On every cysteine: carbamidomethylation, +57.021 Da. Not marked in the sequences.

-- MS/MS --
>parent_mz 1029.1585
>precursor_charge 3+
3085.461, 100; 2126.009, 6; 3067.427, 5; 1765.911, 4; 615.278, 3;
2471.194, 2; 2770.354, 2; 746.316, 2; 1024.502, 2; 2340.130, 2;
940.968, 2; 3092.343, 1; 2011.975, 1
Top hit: ADEWLMK[+86.0368]NMDPLNDNIATLLHQSSDK
How sure: about even, 40%
Alternative assignments: other [about even, 60%]
Identified fragments:
- 1765.91: y16
- 940.97: y17++
- 2011.98: y18
- 2126.01: y19
- 2340.13: y20
- 2471.19: y21
- 2770.35: y23
- 615.28: b5
- 746.32: b6
- 3085.46: p

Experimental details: The sample was prepared from Mus musculus. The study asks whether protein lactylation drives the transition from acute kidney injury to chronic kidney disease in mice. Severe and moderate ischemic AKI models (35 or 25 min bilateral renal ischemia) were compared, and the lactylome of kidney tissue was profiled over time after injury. Sample conditions: material: kidney. Protease used: trypsin. Data acquired on timsTOF Pro. Where isotope peaks gave a fragment's charge, it was converted to its singly charged m/z.